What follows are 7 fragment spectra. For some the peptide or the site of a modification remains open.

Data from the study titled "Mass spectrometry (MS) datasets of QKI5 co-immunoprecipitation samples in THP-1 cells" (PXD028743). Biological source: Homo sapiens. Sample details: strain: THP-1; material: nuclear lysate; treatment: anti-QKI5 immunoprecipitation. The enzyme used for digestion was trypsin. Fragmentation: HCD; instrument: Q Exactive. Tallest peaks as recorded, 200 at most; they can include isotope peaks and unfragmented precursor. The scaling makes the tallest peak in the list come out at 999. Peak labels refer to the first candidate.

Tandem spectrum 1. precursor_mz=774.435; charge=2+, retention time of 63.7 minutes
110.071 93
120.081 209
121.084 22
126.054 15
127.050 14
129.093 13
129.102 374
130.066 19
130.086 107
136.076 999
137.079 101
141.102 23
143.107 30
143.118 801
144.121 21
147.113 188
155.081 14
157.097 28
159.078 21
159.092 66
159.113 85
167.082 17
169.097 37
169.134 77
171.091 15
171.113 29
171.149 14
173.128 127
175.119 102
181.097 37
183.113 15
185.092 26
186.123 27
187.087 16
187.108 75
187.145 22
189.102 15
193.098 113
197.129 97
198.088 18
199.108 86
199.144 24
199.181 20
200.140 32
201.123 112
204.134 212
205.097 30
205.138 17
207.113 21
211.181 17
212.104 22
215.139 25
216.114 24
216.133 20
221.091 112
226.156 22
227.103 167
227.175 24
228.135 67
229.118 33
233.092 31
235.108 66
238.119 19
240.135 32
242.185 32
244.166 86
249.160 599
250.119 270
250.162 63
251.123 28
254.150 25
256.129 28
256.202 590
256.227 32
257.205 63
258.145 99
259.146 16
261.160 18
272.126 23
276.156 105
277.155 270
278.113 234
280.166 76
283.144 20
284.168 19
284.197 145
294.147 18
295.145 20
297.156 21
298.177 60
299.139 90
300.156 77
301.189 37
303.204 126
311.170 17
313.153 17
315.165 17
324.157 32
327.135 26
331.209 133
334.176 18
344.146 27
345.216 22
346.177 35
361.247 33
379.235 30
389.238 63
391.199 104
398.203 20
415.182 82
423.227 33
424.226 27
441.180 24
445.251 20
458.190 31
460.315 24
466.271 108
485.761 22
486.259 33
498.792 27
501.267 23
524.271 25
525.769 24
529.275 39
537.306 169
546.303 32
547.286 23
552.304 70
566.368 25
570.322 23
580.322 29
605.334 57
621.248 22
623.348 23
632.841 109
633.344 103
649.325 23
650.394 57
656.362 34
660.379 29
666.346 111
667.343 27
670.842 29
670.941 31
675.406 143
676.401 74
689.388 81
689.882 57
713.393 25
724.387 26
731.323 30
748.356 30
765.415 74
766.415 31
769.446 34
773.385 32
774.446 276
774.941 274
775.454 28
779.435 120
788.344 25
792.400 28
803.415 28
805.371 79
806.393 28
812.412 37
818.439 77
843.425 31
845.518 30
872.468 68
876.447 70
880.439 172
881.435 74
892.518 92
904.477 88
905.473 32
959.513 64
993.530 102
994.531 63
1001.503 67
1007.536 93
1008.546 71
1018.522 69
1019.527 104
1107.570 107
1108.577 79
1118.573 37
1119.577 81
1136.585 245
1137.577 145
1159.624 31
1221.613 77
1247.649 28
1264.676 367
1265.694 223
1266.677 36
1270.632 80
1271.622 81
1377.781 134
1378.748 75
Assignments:
129.102 → y1-H2O+
130.086 → y1-NH3+
136.076 → immonium Y
137.079 → immonium Y isotope
143.118 → a1+
144.121 → a1+ isotope
147.113 → y1+
171.113 → b1+
256.202 → a2+
257.205 → a2+ isotope
258.145 → y2-H2O+
259.146 → y2-H2O+ isotope
276.156 → y2+
284.197 → b2+
389.238 → y3+
391.199 → int(LNY)
486.259 → int(LKED)
498.792 → b8++
552.304 → y4+
580.322 → b9++
632.841 → y10++
633.344 → y10++ isotope
649.325 → y5-NH3+
656.362 → b5+
666.346 → y5+
689.388 → y11++
769.446 → b6+
779.435 → y6+
892.518 → y7+
1007.536 → y8+
1008.546 → y8+ isotope
1118.573 → y9-H2O+
1119.577 → y9-NH3+
1136.585 → y9+
1159.624 → b9+
1247.649 → y10-NH3+
1264.676 → y10+
1377.781 → y11+
Hits:
1. [Carbamidomethyl]-ILKEDILNYLEK 0.80
Observed mass: 1546.855 Da

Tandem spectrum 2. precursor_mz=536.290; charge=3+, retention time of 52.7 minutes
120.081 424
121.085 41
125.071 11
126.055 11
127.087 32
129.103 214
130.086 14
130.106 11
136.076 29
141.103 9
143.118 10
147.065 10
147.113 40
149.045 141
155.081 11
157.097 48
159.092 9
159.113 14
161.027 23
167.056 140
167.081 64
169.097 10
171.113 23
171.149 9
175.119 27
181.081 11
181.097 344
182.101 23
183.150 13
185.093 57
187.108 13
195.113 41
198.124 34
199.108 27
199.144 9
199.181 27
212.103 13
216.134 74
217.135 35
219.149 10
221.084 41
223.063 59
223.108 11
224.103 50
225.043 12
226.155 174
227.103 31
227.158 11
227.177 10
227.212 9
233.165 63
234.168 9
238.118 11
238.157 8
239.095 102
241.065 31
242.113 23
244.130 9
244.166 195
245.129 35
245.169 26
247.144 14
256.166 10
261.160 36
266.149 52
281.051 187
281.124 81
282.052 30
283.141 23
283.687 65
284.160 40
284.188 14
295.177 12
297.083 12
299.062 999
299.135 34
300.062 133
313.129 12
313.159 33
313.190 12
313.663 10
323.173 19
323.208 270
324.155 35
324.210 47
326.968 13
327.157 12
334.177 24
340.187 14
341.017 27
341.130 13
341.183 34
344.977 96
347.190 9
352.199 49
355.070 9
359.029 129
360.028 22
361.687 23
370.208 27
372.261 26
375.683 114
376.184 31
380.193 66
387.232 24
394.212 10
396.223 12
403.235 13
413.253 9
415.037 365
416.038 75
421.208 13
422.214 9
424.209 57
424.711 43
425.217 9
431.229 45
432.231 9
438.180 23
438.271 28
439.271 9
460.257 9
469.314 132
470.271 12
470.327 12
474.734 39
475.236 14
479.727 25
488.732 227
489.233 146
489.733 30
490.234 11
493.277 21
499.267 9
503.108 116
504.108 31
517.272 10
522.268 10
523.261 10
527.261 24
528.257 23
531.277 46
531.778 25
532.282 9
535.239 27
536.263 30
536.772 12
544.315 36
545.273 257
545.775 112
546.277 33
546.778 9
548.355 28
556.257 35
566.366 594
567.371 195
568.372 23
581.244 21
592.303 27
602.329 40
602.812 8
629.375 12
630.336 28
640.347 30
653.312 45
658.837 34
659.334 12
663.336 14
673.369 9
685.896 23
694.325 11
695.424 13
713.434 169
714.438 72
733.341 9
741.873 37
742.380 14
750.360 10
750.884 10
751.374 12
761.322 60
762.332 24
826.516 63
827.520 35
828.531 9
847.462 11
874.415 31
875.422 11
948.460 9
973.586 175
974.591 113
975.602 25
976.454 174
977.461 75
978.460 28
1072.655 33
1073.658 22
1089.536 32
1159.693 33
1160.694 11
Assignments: no ion series assigned
Hits: no confident match
Observed mass: 1605.848 Da

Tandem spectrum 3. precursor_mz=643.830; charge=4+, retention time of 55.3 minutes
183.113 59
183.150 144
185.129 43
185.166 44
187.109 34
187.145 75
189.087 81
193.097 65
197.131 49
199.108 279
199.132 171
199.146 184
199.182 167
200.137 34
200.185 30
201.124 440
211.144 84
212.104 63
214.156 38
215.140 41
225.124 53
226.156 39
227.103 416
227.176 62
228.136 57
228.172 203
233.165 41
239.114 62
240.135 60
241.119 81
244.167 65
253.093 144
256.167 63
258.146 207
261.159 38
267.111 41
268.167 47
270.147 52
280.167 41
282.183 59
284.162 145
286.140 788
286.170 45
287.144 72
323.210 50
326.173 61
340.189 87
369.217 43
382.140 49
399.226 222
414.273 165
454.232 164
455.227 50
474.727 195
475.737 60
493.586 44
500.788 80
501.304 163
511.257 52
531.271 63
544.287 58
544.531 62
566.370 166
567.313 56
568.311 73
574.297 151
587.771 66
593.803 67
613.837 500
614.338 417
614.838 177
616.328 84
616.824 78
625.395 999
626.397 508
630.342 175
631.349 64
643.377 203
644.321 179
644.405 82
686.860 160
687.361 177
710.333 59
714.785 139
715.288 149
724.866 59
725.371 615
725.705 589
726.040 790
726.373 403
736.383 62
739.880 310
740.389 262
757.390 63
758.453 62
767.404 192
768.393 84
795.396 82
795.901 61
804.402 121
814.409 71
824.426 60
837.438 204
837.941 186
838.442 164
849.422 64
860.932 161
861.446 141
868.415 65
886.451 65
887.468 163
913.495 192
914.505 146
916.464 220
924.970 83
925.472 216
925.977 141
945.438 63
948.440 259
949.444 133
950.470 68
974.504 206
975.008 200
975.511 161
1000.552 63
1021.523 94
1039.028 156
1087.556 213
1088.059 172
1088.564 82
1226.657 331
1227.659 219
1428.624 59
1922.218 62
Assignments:
258.146 → a2+
268.167 → int(PGL)
286.140 → b2+
287.144 → b2+ isotope
326.173 → int(DLP)
340.189 → int(LPE)
399.226 → b3+
414.273 → y4+
454.232 → int(PEVQ)
493.586 → y13+++
500.788 → y9++
501.304 → y5+
567.313 → int(PEVQI)
574.297 → y15+++
613.837 → y11++
614.338 → y11++ isotope
614.838 → y11++ 2nd isotope
616.328 → b10++
616.824 → b10++ isotope
630.342 → y6+
631.349 → y6+ isotope
725.371 → y19+++
725.705 → y19+++ isotope
726.040 → y19+++ 2nd isotope
726.373 → int(PELEKE)
739.880 → y13++
758.453 → y7+
795.396 → y14-H2O++
795.901 → y14-H2O++ isotope
804.402 → y14++
860.932 → y15++
916.464 → y16-NH3++
924.970 → y16++
974.504 → y17++
975.008 → y17++ isotope
975.511 → y17++ 2nd isotope
1000.552 → y9+
1039.028 → y18++
1087.556 → y19++
1088.059 → y19++ isotope
1088.564 → y19++ 2nd isotope
1226.657 → y11+
1227.659 → y11+ isotope
Hits:
1. [Carbamidomethyl]-IDLPEVQIEHDPELEKESPGLK 0.35
2. ID[Carbamidomethyl]LPEVQIEHDPELEKESPGLK 0.30
Same sequence; the site is what is uncertain.
Observed mass: 2571.291 Da

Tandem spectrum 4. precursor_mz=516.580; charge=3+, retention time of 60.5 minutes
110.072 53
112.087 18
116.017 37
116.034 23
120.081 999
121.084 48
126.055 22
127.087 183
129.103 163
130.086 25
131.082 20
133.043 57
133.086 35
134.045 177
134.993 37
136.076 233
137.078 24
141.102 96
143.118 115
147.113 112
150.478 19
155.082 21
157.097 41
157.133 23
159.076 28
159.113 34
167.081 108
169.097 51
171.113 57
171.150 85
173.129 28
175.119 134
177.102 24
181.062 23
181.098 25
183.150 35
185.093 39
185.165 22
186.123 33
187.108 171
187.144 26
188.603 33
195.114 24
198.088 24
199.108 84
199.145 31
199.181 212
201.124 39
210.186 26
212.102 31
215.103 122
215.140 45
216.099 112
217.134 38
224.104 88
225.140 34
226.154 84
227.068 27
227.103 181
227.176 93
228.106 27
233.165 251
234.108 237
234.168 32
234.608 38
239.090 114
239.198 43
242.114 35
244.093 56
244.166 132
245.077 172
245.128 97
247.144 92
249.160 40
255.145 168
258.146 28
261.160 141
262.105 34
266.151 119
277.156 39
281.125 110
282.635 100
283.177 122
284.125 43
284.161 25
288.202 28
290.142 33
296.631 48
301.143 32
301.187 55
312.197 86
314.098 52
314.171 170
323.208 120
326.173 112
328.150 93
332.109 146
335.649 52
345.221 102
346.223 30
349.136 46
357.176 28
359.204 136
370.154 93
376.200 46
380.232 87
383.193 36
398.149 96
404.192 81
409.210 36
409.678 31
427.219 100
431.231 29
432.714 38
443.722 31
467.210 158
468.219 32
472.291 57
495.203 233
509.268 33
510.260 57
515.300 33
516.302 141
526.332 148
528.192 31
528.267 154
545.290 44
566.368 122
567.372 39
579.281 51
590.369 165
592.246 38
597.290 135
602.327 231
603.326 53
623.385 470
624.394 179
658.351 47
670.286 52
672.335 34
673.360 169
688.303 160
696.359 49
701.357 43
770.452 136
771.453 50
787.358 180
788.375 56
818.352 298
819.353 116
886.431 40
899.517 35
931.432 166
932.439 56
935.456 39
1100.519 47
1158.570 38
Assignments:
116.034 → y1-H2O+
133.043 → immonium C(cam)
134.045 → y1+
171.113 → a2+
181.098 → b2-H2O+
199.108 → b2+
244.093 → y2-H2O+
245.077 → y2-NH3+
262.105 → y2+
328.150 → b3+
332.109 → y3-NH3+
349.136 → y3+
409.210 → b4-H2O+
427.219 → b4+
510.260 → b5-H2O+
528.267 → b5+
670.286 → b6-H2O+
688.303 → b6+
787.358 → b7+
886.431 → b8+
1100.519 → b10+
Hits:
1. TPEVTC[Carbamidomethyl]VVVDVSQD 0.90
Elemental formula: C64H106N16O26S
Explained intensity: 13%
Observed mass: 1546.718 Da
Cleavage: one end was not made by the enzyme

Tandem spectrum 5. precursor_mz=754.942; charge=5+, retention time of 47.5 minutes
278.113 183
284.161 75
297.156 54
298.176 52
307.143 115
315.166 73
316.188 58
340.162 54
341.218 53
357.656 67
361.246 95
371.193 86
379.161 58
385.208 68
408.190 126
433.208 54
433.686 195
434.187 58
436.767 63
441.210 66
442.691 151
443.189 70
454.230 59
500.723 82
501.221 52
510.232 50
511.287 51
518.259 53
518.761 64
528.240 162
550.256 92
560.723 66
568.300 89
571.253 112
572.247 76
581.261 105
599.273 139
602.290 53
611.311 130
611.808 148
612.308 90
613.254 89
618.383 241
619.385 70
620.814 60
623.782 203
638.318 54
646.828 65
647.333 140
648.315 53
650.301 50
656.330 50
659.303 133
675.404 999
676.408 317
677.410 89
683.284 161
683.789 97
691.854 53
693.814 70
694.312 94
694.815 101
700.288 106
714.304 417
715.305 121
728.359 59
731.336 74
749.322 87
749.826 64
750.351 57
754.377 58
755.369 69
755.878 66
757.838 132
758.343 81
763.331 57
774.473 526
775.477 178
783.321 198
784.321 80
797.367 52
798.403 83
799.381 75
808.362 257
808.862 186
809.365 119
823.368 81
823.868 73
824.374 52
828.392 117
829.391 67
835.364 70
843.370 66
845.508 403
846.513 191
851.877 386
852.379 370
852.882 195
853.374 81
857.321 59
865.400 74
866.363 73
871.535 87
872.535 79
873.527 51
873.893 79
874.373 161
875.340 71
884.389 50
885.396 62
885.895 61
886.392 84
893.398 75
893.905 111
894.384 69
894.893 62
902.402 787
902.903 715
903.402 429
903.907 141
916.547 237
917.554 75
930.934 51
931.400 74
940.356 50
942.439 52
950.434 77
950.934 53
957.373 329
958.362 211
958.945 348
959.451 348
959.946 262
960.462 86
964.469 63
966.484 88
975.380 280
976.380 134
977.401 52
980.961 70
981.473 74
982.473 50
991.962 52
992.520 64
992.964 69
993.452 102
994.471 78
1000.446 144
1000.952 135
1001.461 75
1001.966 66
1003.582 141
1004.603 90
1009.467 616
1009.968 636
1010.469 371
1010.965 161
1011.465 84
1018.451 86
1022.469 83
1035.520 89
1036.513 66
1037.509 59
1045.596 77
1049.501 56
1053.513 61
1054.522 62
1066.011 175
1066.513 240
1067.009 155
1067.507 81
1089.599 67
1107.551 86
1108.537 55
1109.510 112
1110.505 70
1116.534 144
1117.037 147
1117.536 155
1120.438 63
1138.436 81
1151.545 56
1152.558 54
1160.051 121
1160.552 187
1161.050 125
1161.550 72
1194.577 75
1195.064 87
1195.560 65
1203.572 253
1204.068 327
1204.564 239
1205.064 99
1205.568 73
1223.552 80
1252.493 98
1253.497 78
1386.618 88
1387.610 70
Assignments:
278.113 → int(YN)
297.156 → int(NLS-H2O)
298.176 → int(TLT-H2O)
307.143 → y2+
315.166 → int(NLS)
316.188 → int(TLT)
340.162 → int(PQN)
379.161 → int(TYN)
408.190 → y3+
441.210 → b4+
510.232 → b5-H2O+
528.240 → b5+
571.253 → y4+
581.261 → b6-H2O+
599.273 → b6+
613.254 → int(PQNSAD)
693.814 → y10++
694.312 → y10++ isotope
694.815 → y10++ 2nd isotope
700.288 → y5+
714.304 → b7+
715.305 → b7+ isotope
749.322 → y11-NH3++
749.826 → y11-NH3++ isotope
757.838 → y11++
758.343 → y11++ isotope
808.362 → y12++
808.862 → y12++ isotope
809.365 → y12++ 2nd isotope
828.392 → y6+
829.391 → y6+ isotope
843.370 → y13-NH3++
851.877 → y13++
852.379 → y13++ isotope
852.882 → y13++ 2nd isotope
857.321 → b8-NH3+
893.398 → y14-H2O++
893.905 → y14-H2O++ isotope
902.402 → y14++
902.903 → y14++ isotope
903.402 → y14++ 2nd isotope
903.907 → y14++ 3rd isotope
950.434 → y15-NH3++
950.934 → y15-NH3++ isotope
957.373 → b9-H2O+
958.362 → b9-NH3+
958.945 → y15++
959.451 → y15++ isotope
959.946 → y15++ 2nd isotope
975.380 → b9+
976.380 → b9+ isotope
1009.467 → y16++
1009.968 → y16++ isotope
1010.469 → y16++ 2nd isotope
1010.965 → y16++ 3rd isotope
1022.469 → y7+
1066.011 → y17++
1066.513 → y17++ isotope
1067.009 → y17++ 2nd isotope
1067.507 → y17++ 3rd isotope
1109.510 → y8+
1110.505 → y8+ isotope
1116.534 → y18++
1117.037 → y18++ isotope
1117.536 → y18++ 2nd isotope
1120.438 → b10-H2O+
1138.436 → b10+
1151.545 → y19-NH3++
1160.051 → y19++
1160.552 → y19++ isotope
1161.050 → y19++ 2nd isotope
1161.550 → y19++ 3rd isotope
1194.577 → y20-H2O++
1195.064 → y20-NH3++
1195.560 → y20-NH3++ isotope
1203.572 → y20++
1204.068 → y20++ isotope
1204.564 → y20++ 2nd isotope
1205.064 → y20++ 3rd isotope
1223.552 → y9+
1252.493 → b11+
1253.497 → b11+ isotope
1386.618 → y10+
1387.610 → y10+ isotope
Hits:
1. TPQNSADC[Carbamidomethyl]TYNLSSTLTLTSTQYNSH[Carbamidomethyl]KEYTC[Carbamidomethyl]K 0.75
Observed mass: 3769.674 Da

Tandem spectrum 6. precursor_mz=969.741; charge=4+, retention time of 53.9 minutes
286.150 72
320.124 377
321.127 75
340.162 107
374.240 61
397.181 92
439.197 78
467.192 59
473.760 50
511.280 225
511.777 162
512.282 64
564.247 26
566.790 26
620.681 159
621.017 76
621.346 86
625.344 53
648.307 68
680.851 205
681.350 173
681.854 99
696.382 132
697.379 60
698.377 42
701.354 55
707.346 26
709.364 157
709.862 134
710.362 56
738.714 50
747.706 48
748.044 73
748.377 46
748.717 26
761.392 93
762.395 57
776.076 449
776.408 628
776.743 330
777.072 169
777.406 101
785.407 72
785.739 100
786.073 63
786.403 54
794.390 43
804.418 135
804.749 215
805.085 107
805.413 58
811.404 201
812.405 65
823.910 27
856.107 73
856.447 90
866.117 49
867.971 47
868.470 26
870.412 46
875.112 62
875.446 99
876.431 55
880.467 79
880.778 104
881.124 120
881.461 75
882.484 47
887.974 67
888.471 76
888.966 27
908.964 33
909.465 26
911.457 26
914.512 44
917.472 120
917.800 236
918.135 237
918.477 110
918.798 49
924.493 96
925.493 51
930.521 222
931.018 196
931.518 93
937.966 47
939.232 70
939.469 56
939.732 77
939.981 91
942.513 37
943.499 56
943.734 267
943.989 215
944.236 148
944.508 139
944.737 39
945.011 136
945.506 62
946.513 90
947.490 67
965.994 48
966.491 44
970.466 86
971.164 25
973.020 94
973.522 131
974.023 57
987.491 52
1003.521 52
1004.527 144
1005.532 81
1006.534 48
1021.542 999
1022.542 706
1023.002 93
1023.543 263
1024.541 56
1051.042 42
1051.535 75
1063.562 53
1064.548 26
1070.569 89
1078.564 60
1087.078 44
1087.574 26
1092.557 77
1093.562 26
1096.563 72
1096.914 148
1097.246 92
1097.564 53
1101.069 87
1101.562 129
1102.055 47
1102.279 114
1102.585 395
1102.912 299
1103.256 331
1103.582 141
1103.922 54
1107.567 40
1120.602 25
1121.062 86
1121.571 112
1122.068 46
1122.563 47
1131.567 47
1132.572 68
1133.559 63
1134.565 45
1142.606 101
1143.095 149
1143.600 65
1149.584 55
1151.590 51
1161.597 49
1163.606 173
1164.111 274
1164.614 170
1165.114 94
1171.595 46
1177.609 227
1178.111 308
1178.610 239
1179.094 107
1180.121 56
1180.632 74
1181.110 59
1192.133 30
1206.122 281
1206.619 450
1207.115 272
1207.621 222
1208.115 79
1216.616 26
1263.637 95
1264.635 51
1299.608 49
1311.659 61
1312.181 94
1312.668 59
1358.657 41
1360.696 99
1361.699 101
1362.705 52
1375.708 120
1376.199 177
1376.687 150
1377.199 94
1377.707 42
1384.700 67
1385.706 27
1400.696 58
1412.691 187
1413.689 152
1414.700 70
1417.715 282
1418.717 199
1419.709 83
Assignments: no ion series assigned
Hits: no reliable match
Observed mass: 3874.935 Da

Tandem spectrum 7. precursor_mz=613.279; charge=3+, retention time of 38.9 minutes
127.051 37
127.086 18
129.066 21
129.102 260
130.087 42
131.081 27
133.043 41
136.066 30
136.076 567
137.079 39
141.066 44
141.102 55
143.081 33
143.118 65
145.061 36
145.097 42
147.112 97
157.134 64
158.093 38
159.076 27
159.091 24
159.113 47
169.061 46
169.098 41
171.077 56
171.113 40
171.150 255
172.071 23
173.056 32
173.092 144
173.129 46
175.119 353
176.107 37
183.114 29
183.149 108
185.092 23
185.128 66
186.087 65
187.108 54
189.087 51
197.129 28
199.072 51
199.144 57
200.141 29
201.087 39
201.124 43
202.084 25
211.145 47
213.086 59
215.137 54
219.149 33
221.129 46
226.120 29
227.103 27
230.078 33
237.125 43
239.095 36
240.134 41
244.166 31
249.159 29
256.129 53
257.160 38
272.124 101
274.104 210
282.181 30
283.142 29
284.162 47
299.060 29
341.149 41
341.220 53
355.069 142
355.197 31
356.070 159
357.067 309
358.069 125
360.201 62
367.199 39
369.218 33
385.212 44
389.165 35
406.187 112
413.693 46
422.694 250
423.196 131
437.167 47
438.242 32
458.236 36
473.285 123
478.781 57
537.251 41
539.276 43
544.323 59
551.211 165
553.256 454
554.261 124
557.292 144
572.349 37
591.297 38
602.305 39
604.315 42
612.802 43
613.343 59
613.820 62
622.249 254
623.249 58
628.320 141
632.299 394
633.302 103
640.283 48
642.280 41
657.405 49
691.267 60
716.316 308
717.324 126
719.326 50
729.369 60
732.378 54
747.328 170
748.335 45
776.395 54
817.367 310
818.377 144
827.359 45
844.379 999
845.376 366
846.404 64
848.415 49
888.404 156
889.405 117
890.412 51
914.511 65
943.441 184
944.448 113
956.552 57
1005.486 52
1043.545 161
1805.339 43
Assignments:
131.081 → a1+
136.076 → immonium Y
137.079 → immonium Y isotope
158.093 → y1-NH3+
159.076 → b1+
175.119 → y1+
274.104 → b2+
284.162 → int(SVP)
413.693 → y8-H2O++
422.694 → y8++
423.196 → y8++ isotope
437.167 → b3+
458.236 → y4+
551.211 → b4+
622.249 → b5+
623.249 → b5+ isotope
632.299 → y6+
633.302 → y6+ isotope
691.267 → b6-H2O+
747.328 → y7+
748.335 → y7+ isotope
827.359 → y8-NH3+
844.379 → y8+
845.376 → y8+ isotope
943.441 → y9+
944.448 → y9+ isotope
Hits:
1. [Carbamidomethyl]-TDYNASVSVPDSSGPER 0.75
Observed mass: 1836.815 Da